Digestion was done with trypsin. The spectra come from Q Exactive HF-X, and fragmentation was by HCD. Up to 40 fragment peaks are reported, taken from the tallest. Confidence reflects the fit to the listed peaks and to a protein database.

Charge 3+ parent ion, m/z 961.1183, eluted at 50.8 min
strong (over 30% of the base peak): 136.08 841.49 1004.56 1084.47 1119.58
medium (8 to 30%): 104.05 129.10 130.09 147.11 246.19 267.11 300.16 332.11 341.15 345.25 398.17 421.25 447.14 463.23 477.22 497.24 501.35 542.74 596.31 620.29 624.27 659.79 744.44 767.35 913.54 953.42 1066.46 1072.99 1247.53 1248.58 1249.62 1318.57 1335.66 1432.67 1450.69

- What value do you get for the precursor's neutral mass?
  Mass (neutral) 2880.333 Da, computed as (m/z − 1.00728) × 3.

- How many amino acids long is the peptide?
  The peptide is 25 residues long.

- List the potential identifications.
  EHPQQFGEMYALDSEDYPNEGVVVK [98%]

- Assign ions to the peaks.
  - y1, 147.11
- y2, 246.19
- y3, 345.25
- y5, 501.35
- y7, 744.44
- y8, 841.49
- y8(2+), 421.25
- y9, 1004.56
- y10, 1119.58
- y12, 1335.66
- y13, 1450.69
- b2, 267.11
- b5, 620.29
- b6, 767.35
- b8, 953.42
- b8(2+), 477.22
- b9, 1084.47
- b9(2+), 542.74
- b10, 1247.53
- b10(2+), 624.27
- b11, 1318.57
- b11(2+), 659.79
- y1-18, 129.10
- y1-17, 130.09
- y13-18, 1432.67
- b9-18, 1066.46
- int ALD, 300.16
- int DSE, 332.11
- int PNE, 341.15
- int PNEG, 398.17
- int DSED, 447.14
- int YALD, 463.23
- int PNEGV, 497.24
- int PNEGVV, 596.31
- M immonium, 104.05
- Y immonium, 136.08

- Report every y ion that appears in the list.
  y1, y2, y3, y5, y7, y8, y9, y10, y12 and y13.